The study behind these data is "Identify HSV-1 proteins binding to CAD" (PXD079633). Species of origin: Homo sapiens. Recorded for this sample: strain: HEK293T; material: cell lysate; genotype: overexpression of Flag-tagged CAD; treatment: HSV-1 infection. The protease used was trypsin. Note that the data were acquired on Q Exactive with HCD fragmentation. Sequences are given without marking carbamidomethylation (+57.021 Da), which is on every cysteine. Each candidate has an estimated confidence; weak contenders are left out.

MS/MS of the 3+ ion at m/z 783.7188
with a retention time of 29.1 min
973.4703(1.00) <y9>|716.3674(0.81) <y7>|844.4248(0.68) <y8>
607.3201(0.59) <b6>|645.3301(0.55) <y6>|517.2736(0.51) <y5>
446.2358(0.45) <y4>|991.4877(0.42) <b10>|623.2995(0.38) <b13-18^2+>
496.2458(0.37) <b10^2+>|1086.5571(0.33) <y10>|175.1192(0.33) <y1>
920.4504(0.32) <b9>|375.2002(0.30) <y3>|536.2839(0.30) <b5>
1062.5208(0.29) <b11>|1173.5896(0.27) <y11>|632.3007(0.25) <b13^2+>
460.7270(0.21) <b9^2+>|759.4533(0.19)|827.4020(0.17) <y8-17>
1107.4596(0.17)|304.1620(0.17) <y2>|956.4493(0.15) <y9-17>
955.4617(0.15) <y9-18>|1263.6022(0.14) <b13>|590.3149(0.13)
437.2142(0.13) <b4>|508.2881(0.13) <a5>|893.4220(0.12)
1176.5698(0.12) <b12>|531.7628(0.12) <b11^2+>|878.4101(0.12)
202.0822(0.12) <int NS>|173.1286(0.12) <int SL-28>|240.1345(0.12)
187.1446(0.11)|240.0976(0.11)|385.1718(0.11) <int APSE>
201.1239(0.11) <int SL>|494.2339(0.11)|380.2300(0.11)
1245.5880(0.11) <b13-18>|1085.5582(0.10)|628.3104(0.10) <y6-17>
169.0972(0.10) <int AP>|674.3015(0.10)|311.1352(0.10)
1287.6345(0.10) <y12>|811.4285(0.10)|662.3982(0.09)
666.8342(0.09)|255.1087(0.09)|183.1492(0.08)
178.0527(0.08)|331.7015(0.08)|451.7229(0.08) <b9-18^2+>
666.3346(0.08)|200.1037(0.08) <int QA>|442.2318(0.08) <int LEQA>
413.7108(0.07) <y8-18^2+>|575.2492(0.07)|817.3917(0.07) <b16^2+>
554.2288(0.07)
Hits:
1. IGEHVAPSEAANSLEQAQAAAER (prob. 0.99)
Molecular formula: C97H157N31O37
Error: -0.5 ppm
Bond coverage: 17 of 22
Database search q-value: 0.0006
Protein match: Multifunctional protein CAD (CAD, P27708)
Species: Homo sapiens
Observed mass: 2348.135 Da
Order not shown by the fragments: I1-H4, P7-E9